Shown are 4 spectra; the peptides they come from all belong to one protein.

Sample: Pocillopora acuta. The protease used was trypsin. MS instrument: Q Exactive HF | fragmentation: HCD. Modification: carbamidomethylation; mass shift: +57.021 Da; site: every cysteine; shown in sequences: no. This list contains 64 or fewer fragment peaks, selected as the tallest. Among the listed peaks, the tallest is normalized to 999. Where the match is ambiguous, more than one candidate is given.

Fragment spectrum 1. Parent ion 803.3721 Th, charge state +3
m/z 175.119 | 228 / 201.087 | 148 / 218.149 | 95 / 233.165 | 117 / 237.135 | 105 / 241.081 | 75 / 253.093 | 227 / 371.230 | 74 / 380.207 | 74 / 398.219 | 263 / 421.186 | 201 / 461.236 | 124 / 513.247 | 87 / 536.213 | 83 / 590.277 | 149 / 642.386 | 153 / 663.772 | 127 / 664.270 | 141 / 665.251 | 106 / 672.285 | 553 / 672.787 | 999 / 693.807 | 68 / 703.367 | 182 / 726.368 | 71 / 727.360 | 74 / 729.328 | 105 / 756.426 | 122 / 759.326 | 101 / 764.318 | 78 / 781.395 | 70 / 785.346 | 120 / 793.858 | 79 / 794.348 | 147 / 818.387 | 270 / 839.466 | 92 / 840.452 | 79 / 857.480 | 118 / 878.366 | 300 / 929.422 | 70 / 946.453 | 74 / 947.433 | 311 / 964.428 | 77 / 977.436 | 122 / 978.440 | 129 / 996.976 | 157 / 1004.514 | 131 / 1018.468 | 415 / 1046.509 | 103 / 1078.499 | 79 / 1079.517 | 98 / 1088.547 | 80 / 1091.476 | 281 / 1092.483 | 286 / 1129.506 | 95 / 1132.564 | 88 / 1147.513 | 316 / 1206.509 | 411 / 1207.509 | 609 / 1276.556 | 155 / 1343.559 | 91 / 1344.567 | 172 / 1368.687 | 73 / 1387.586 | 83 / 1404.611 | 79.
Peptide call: KLEGTINTM[Oxidation]QEEAEDLENEAK
P(correct): 99%
Peaks accounted for: y2 +AK at 218.149, y4 +NE at 461.236, y5 +E at 590.277, y6 +L at 703.367, y7 +D at 818.387, y8 +E at 947.433, y9 +A at 1018.468, y10 +E at 1147.513, y11 +E at 1276.556, y12 +Q at 1404.611, b3 +KLE at 371.230, b6 +GTI at 642.386, b7 +N at 756.426, b8 +T at 857.480, b9 +M[Oxidation] at 1004.514, b10 +Q at 1132.564, y8-18 at 929.422, y10-18 at 1129.506, y12-17 at 1387.586, y12-18^2 at 693.807, b8-18 at 839.466, b8-17 at 840.452

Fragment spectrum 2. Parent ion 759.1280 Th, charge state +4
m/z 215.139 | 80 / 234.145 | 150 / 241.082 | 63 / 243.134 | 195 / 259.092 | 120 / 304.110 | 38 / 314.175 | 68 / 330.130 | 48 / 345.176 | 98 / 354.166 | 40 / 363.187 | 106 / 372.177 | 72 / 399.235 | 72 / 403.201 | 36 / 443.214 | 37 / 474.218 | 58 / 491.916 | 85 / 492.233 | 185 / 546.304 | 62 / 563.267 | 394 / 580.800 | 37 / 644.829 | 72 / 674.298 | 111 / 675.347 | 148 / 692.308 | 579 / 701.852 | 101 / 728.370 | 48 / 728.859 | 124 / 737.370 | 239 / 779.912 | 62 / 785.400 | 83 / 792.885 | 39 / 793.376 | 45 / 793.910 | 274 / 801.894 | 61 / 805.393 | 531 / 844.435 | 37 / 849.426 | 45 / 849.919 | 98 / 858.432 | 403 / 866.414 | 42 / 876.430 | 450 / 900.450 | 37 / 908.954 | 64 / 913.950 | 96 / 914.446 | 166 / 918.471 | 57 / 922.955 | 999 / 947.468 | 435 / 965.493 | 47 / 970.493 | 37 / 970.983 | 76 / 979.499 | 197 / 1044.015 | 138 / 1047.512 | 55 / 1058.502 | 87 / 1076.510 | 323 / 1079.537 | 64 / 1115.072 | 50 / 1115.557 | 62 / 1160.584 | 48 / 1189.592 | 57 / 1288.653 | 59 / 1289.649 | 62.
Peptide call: RLEFEKDELQNALEEIEAALEAEESK
P(correct): 99%
Peaks accounted for: y2 +SK at 234.145, y3 +E at 363.187, y4 +E at 492.233, y5 +A at 563.267, y6 +E at 692.308, y7 +L at 805.393, y7^2 at 403.201, y8 +A at 876.430, y9 +A at 947.468, y10 +E at 1076.510, y11 +I at 1189.592, b3 +RLE at 399.235, b4 +F at 546.304, b5 +E at 675.347, b7 +KD at 918.471, b8 +E at 1047.512, b9 +L at 1160.584, b9^2 at 580.800, b10 +Q at 1288.653, b10^2 at 644.829, b11^2 +N at 701.852, b12^2 +A at 737.370, b12^3 at 491.916, b13^2 +L at 793.910, b14^2 +E at 858.432, b15^2 +E at 922.955, b16^2 +I at 979.499, b17^2 +E at 1044.015, b18^2 +A at 1079.537, y3-18 at 345.176, y4-18 at 474.218, y6-18 at 674.298, b7-18 at 900.450, b12-18^2 at 728.370, b12-17^2 at 728.859, b13-17^2 at 785.400, b14-18^2 at 849.426, b14-17^2 at 849.919, b15-18^2 at 913.950, b15-17^2 at 914.446, b16-18^2 at 970.493, b16-17^2 at 970.983, int(LE-28) at 215.139, int(EE-18) at 241.082, int(LE) at 243.134, int(EE) at 259.092, int(EAE) at 330.130, int(LEE-18) at 354.166, int(LEE) at 372.177, int(ALEE) at 443.214, b10 isotope at 1289.649

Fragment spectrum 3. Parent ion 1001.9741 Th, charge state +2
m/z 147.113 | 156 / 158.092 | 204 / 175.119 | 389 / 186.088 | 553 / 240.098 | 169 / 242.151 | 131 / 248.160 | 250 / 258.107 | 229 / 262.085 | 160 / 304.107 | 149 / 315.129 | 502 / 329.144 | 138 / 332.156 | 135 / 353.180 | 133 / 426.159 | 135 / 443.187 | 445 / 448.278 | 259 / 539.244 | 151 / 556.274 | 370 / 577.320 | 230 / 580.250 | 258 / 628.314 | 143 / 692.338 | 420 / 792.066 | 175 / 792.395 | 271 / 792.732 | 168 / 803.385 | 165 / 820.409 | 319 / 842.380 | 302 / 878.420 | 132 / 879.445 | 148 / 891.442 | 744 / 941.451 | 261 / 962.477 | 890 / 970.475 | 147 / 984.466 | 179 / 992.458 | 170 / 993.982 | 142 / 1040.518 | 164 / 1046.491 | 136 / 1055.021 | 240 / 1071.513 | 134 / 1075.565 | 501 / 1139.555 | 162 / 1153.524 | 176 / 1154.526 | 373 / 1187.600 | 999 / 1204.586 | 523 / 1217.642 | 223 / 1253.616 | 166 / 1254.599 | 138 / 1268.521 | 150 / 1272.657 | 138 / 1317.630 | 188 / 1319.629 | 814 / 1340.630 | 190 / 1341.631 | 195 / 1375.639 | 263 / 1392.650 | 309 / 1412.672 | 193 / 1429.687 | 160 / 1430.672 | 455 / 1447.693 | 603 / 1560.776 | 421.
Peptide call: NAEQLQDELAAQDESITK
P(correct): 90%
Peaks accounted for: y1 +K at 147.113, y2 +T at 248.160, y4 +SI at 448.278, y5 +E at 577.320, y6 +D at 692.338, y7 +Q at 820.409, y8 +A at 891.442, y9 +A at 962.477, y10 +L at 1075.565, y12 +DE at 1319.629, y13 +Q at 1447.693, y14 +L at 1560.776, b2 +NA at 186.088, b3 +E at 315.129, b4 +Q at 443.187, b5 +L at 556.274, y7-17 at 803.385, y13-18 at 1429.687, y13-17 at 1430.672, b4-17 at 426.159, b5-17 at 539.244, a2 at 158.092, int(EQ-18) at 240.098, int(QL) at 242.151, int(EQ) at 258.107, int(AEQ) at 329.144

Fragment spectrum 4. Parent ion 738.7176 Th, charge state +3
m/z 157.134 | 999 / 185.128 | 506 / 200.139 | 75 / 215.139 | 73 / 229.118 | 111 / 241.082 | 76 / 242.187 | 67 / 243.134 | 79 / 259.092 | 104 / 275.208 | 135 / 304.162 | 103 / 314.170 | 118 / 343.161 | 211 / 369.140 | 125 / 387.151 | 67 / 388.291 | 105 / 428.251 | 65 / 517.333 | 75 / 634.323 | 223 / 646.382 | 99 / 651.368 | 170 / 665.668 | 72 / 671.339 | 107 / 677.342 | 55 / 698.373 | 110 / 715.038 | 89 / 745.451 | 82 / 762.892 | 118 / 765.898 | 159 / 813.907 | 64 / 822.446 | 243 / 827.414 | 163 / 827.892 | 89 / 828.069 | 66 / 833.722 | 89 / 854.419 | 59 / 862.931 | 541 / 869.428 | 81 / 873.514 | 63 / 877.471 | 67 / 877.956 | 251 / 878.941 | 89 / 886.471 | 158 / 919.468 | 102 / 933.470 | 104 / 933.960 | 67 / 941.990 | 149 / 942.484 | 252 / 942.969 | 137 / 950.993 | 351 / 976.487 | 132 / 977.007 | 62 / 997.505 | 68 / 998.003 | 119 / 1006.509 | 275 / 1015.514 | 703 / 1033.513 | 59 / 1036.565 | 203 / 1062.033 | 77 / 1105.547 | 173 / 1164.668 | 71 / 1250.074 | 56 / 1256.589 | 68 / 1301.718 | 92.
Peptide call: ALEEQLNDHKYQVEELKK
P(correct): 99%
Peaks accounted for: y2 +KK at 275.208, y3 +L at 388.291, y4 +E at 517.333, y5 +E at 646.382, y6 +V at 745.451, y7 +Q at 873.514, y8 +Y at 1036.565, y9 +K at 1164.668, y10 +H at 1301.718, y10^2 at 651.368, y12^2 +ND at 765.898, y13^2 +L at 822.446, y14^2 +Q at 886.471, y15^2 +E at 950.993, y16^2 +E at 1015.514, y16^3 at 677.342, y17^3 +L at 715.038, b2 +AL at 185.128, b3 +E at 314.170, y7-18^2 at 428.251, y14-18^2 at 877.471, y14-17^2 at 877.956, y15-18^2 at 941.990, y15-17^2 at 942.484, y16-18^2 at 1006.509, a2 at 157.134, int(LE-28) at 215.139, int(VE) at 229.118, int(EE-18) at 241.082, int(LK) at 242.187, int(LE) at 243.134, int(EE) at 259.092, int(LND) at 343.161, int(EEQ-18) at 369.140, int(EEQ) at 387.151

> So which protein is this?
Myosin motor domain-containing protein (pdam_00004233, A0A3M6UH47, Pocillopora damicornis).